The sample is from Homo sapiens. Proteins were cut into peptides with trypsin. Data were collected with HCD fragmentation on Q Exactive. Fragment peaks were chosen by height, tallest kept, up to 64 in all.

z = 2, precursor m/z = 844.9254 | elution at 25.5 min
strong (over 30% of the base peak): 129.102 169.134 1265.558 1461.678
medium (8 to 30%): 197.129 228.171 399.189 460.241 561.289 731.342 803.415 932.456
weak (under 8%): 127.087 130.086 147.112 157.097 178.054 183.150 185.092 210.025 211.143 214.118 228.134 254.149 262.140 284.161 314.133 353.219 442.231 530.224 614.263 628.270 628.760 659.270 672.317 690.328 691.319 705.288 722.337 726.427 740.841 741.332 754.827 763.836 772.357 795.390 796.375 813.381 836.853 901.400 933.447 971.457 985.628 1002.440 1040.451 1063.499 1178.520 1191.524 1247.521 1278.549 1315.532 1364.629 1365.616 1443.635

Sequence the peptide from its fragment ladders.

The precursor appears at m/z 844.9254 with charge 2+; its neutral mass is 1687.836 Da.

y ladder as read from the C-terminus, with water plus a proton (19.018) as the base:
y1 147.112: +128.094 = K
y2 262.140: +115.028 = D
y4 460.241: +198.101 = possibly P + T
y5 561.289: +101.048 = T
y6 690.328: +129.039 = E
y7 803.415: +113.087 = L/I
y8 932.456: +129.041 = E
y9 1063.499: +131.043 = M
y10 1178.520: +115.021 = D
y11 1265.558: +87.038 = S
y12 1364.629: +99.071 = V
y13 1461.678: +97.049 = P
From the final y ion to the whole peptide (MH+): 227.17 = possibly K + V

What the steps support is <227.17>PVSDMELET<198.101>DK; they leave the rest open. Leu and Ile weigh the same, so both are written L.

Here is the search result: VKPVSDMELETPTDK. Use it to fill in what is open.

227.17 = VK (calculated 227.163)
198.101 = PT (calculated 198.100)
Peptide mass: 1687.834 Da (calculated).

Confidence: high
Matched peaks:
ion	m/z
y1-H2O	129.10
y1-NH3	130.09
y1	147.11
int. PV-CO	169.13
int. PV	197.13
b2-NH3	211.14
b2	228.17
y2	262.14
int. PVS	284.16
int. PTD	314.13
int. PVSD	399.19
y4-H2O	442.23
y4	460.24
y5	561.29
int. PVSDME	659.27
y6-H2O	672.32
y6	690.33
y13-H2O++	722.34
y13++	731.34
y14++	795.39
y7	803.42
y8	932.46
y9	1063.50
y10	1178.52
y11	1265.56
y12	1364.63
y13	1461.68